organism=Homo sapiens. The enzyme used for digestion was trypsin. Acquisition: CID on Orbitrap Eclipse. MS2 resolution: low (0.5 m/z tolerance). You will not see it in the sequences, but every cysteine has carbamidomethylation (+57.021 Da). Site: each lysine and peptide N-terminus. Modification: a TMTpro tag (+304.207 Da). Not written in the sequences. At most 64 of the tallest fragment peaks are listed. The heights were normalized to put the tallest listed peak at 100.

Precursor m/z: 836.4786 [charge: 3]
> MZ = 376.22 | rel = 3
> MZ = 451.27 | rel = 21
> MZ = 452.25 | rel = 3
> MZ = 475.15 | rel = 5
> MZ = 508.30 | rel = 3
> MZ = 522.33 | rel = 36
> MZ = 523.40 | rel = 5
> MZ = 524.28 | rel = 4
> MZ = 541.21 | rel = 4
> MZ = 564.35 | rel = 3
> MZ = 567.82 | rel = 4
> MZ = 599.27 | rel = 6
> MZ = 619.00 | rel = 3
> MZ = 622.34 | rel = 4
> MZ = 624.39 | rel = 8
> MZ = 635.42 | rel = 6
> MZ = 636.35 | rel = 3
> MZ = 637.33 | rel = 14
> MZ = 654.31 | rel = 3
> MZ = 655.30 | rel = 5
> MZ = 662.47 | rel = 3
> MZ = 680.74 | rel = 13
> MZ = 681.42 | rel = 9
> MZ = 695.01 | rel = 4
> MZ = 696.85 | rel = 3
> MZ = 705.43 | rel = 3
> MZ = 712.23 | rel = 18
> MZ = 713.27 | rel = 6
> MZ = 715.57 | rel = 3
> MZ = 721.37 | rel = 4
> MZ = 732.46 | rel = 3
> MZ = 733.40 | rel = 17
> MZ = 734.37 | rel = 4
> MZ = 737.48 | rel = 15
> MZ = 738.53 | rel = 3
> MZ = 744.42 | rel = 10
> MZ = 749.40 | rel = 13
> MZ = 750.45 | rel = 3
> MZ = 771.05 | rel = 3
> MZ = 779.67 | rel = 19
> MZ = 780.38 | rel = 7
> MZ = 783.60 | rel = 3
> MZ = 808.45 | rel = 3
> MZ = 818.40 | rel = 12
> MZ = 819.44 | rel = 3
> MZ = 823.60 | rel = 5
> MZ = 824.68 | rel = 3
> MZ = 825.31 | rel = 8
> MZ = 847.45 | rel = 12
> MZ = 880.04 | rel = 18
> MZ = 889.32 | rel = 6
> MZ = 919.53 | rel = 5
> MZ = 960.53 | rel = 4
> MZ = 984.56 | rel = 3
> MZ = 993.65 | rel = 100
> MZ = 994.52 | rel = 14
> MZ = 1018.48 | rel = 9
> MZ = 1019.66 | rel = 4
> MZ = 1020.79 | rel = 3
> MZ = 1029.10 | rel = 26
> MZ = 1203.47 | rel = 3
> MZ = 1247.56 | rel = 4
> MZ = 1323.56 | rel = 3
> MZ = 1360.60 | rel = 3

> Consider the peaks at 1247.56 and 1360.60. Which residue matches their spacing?
The gap comes to 113.04. The residue that fits is leucine or isoleucine (L/I), residue mass 113.08.

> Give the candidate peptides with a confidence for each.
1) INESAEGEIIIDGINIAK (almost certain, 99%)

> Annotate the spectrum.
451.27: y1
452.25: y1 M+1
522.33: y2
523.40: y2 M+1
624.39: b9^2+
635.42: y3
636.35: y3 M+1
680.74: b10^2+
732.46: y4-17
737.48: b11^2+
749.40: y4
750.45: y4 M+1
780.38: y12^2+
823.60: b13^2+
880.04: b14^2+
919.53: y6
993.65: b16^2+
1029.10: b17^2+
1247.56: b9
1360.60: b10

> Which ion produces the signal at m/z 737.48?
The ion at m/z 737.48 is b11^2+, corresponding to the first 11 residues (INESAEGEIII), charge 2+.

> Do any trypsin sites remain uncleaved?
It has none.

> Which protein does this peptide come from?
Multidrug resistance-associated protein 1 (ABCC1, P33527), residues 1343 to 1360.

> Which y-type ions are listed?
y1, y2, y3, y4, y6 and y12.